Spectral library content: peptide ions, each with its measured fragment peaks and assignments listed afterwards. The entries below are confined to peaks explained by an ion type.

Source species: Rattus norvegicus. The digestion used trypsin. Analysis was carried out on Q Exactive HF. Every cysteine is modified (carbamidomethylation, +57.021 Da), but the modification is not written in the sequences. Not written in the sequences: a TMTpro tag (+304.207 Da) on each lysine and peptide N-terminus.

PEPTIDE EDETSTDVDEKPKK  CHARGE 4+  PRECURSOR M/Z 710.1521
* 305.2144;239 (cleaved tag)
* 434.2567;174 (b1)
* 451.3199;232 (y1)
* 549.2839;302 (b2)
* 678.3268;300 (b3)
* 779.3741;214 (b4)
* 848.3954;127 (b5-H2O)
* 866.4065;122 (b5)
* 967.4551;85 (b6)
* 980.6747;999 (y3)
* 1082.4818;669 (b7)
* 1181.5476;115 (b8)
* 1296.5767;566 (b9)
* 1412.9772;290 (y4)
* 1425.6190;172 (b10)
* 1542.0192;710 (y5)
* 1657.0466;355 (y6)
* 1756.1144;629 (y7)
* 1829.9263;116 (a11)
* 1857.9203;563 (b11)
* 1972.1899;164 (y9)
* 2160.2771;104 (y11)
Confidence: 99%

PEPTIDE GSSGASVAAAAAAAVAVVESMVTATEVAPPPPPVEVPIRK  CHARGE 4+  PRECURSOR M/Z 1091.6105
* 141.1023;11 (internal AP-CO)
* 167.1179;13 (internal PP-CO)
* 169.0972;23 (internal AP)
* 195.1128;27 (internal PP)
* 305.2143;11 (cleaved tag)
* 451.3202;55 (y1)
* 664.3591;11 (b5)
* 751.3928;17 (b6)
* 817.5566;20 (y4)
* 832.4499;16 (b7-H2O)
* 850.4587;45 (b7)
* 916.6304;18 (y5)
* 921.4964;61 (b8)
* 992.5331;105 (b9)
* 1063.5710;152 (b10)
* 1134.6083;215 (b11)
* 1205.6442;242 (b12)
* 1241.7899;83 (y8)
* 1276.6816;318 (b13)
* 1338.8438;280 (y9)
* 1347.7188;384 (b14)
* 1418.8715;14 (y10-NH3)
* 1435.8961;919 (y10)
* 1446.7877;375 (b15)
* 1515.9220;10 (y11-NH3)
* 1517.8250;338 (b16)
* 1532.9489;583 (y11)
* 1616.8939;259 (b17)
* 1630.0010;999 (y12)
* 1701.0382;126 (y13)
* 1715.9625;150 (b18)
* 1914.0254;12 (b20-H2O)
* 1929.1489;16 (y15)
* 1932.0367;18 (b20)
* 2030.2000;14 (y16)
* 2045.0658;12 (b21-H2O)
Confidence: 99%

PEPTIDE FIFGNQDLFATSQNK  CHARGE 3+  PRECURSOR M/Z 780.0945
* 120.0807;349 (imm F)
* 171.0762;22 (internal TS-H2O)
* 172.0715;33 (internal GN)
* 173.0919;27 (internal AT)
* 189.0870;13 (internal TS)
* 191.1178;19 (internal FA-CO)
* 198.0872;12 (internal SQ-H2O)
* 201.1234;16 (internal DL-CO)
* 216.0978;36 (internal SQ)
* 219.1127;32 (internal FA)
* 229.1182;12 (internal DL)
* 233.1648;21 (internal IF-CO)
* 243.1087;28 (internal NQ)
* 244.0927;89 (internal QD)
* 261.1596;17 (internal IF)
* 300.1296;13 (internal GNQ)
* 302.1497;18 (internal FAT-H2O)
* 305.2144;89 (cleaved tag)
* 319.1400;31 (internal FGN)
* 320.1605;17 (internal FAT)
* 357.1767;15 (internal QDL)
* 358.1356;49 (internal NQD)
* 415.1571;91 (internal GNQD)
* 424.2877;32 (a1)
* 447.1983;13 (internal FGNQ)
* 451.3195;231 (y1)
* 452.2826;241 (b1)
* 537.3719;37 (a2)
* 548.3362;36 (y2-NH3)
* 565.3650;999 (b2)
* 675.4109;48 (y3-H2O)
* 676.3946;104 (y3-NH3)
* 684.4401;34 (a3)
* 693.4211;149 (y3)
* 712.4352;633 (b3)
* 762.4448;14 (y4-H2O)
* 763.4259;58 (y4-NH3)
* 769.4564;319 (b4)
* 855.5033;25 (a5)
* 863.4901;18 (y5-H2O)
* 864.4747;41 (y5-NH3)
* 881.5007;247 (y5)
* 883.4991;322 (b5)
* 934.5267;36 (y6-H2O)
* 935.5167;35 (y6-NH3)
* 952.5380;163 (y6)
* 983.5628;14 (a6)
* 994.5328;16 (b6-NH3)
* 1011.5578;199 (b6)
* 1081.5887;44 (y7-H2O)
* 1099.6060;85 (y7)
* 1109.5588;272 (b7-NH3)
* 1126.5850;832 (b7)
* 1211.6786;40 (a8)
* 1222.6432;62 (b8-NH3)
* 1239.6696;233 (b8)
* 1358.7438;19 (a9)
* 1369.7188;21 (b9-NH3)
* 1386.7375;68 (b9)
* 1457.7761;25 (b10)
Confidence: 99%